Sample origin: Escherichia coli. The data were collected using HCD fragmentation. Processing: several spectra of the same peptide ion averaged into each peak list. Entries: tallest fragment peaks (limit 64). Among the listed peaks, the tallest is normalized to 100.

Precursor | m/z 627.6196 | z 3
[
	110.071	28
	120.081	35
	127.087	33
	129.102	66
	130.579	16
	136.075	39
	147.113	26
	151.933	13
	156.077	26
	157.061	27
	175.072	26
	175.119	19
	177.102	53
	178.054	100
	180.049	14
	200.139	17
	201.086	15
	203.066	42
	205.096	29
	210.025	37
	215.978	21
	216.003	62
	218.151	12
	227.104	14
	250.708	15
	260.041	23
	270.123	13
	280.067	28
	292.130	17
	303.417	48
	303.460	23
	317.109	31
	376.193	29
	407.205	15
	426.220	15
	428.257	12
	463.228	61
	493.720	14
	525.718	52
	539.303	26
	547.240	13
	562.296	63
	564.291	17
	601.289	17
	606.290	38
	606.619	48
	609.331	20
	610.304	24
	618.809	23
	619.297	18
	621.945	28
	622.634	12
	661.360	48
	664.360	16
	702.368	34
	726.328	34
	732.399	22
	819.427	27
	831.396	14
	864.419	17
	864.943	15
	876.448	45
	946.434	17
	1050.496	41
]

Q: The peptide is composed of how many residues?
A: Residues: 15.

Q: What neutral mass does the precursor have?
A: 1879.837 Da, where the mass equals 3 times (m/z − 1.00728).

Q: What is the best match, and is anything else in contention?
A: SDNLKTEM[Oxidation]DEYIRNH, 99%

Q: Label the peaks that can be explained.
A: int EYIR at 562.296 | b(9)^2 at 525.718 | p-CH4SO^3 isotope at 606.619 | b(2) at 203.066 | imm(Y) at 136.075 | p-CH4SO^3 at 606.290 | y(5) at 702.368 | y(11)^2 at 726.328 | b(3) at 317.109 | y(3)-NH3^2 at 205.096 | imm(H) at 110.071 | p-NH3^3 at 621.945 | y(1) at 156.077 | y(4) at 539.303 | a(2) at 175.072 | y(7) at 946.434 | y(6)-H2O^2 at 407.205 | y(3) at 426.220 | y(8)^2 at 547.240 | y(2) at 270.123

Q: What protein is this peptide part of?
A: PTS system glucose-specific EIICB component (ptsG, P69786), residues 463 to 477.

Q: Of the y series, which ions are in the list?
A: y1, y2, y3, y4, y5, y7, y8 and y11.